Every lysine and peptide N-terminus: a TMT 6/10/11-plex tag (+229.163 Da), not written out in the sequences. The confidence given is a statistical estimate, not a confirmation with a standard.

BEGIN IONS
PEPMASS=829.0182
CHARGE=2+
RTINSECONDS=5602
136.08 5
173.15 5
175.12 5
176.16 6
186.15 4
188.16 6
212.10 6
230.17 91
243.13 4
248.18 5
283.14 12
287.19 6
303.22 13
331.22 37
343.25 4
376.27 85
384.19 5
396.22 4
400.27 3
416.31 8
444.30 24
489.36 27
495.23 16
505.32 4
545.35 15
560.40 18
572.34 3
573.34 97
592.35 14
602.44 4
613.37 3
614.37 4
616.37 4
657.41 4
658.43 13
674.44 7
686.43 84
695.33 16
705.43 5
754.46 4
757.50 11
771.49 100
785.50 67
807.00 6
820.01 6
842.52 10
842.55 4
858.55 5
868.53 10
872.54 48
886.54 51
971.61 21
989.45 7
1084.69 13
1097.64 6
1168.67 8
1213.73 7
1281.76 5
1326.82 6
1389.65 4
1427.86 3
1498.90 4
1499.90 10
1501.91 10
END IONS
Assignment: TLELVTPNAIK
How sure: very strong
Also possible: none in contention
Chemical formula: C70[13C]8H135N15[15N]2O21 | Calculated monoisotopic mass: 1656.0228 Da | Precursor mass error: -0.5 ppm | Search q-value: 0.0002 | Taxon: Drosophila melanogaster | Stretches of unproven order: none
What each peak is: internal PN 212.10; intact tag 230.17; internal LE 243.13; internal PNA 283.14; a1 303.22; b1 331.22; y1 376.27; internal TPNA 384.19; internal PNAI 396.22; a2 416.31; b2 444.30; y2 489.36; a3 545.35; y3 560.40; b3 573.34; y4-NH3 657.41; a4 658.43; y4 674.44; b4 686.43; y5-NH3 754.46; a5 757.50; y5 771.49; b5 785.50; p-H2O²⁺ 820.01; a6 858.55; b6-H2O 868.53; y6 872.54; b6 886.54; y7 971.61; y8 1084.69; b8 1097.64; b9 1168.67; y9 1213.73; b10 1281.76; y10 1326.82

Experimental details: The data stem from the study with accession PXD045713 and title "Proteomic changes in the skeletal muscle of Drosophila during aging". The sample derives from Drosophila melanogaster. Sample details: run type: fraction series; strain: w1118; material: thorax (skeletal muscle), male; mixed conditions: age 1 week and 8 weeks; fraction: 1. Digest: trypsin. Instrument used: Orbitrap Fusion. Fragmentation used: HCD.